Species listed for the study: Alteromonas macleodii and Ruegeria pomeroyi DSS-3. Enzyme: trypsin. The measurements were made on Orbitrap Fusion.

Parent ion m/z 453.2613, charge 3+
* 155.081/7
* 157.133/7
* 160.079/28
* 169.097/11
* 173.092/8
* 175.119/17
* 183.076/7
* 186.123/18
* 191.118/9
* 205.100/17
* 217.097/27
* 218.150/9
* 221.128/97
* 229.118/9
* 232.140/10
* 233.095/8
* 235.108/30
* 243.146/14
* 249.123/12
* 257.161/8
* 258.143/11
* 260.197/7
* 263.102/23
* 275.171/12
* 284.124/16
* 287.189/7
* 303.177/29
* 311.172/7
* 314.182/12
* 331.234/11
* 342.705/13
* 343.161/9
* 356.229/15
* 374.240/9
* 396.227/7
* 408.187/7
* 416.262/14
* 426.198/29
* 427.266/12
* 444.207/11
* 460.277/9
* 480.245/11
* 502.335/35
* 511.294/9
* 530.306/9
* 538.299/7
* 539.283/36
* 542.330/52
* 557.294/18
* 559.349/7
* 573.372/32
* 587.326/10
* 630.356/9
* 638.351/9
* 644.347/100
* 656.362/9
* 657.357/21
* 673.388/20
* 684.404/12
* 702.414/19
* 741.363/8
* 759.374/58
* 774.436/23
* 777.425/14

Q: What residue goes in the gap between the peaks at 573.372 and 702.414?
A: The residue matching the gap of 129.042 is glutamate (E), residue mass 129.043.

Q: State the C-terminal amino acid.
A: Lysine, i.e. K.

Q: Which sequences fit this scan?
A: EAKDLVEAGGKIK, 0.99

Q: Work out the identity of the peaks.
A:
- b5-H2O, 539.283
- y5, 502.335
- y6, 573.372
- b4-H2O, 426.198
- y7, 702.414
- b5, 557.294
- int. GGKI, 356.229
- int. GGK, 243.146
- y7-H2O++, 342.705
- int. AGGK, 314.182
- y7-H2O, 684.404
- b4, 444.207
- b6-H2O, 638.351
- b6, 656.362
- a2, 173.092
- b3-H2O, 311.172
- b2-H2O, 183.076
- y6++, 287.189
- y2, 260.197
Likely co-fragmented peptide: FDGGNIAGR, 2+, precursor 453.72. Ions: y1 175.119, y2 232.140, b2 263.102, y3 303.177, y4 416.262, y5 530.306, y6 587.326, y7 644.347, y8 759.374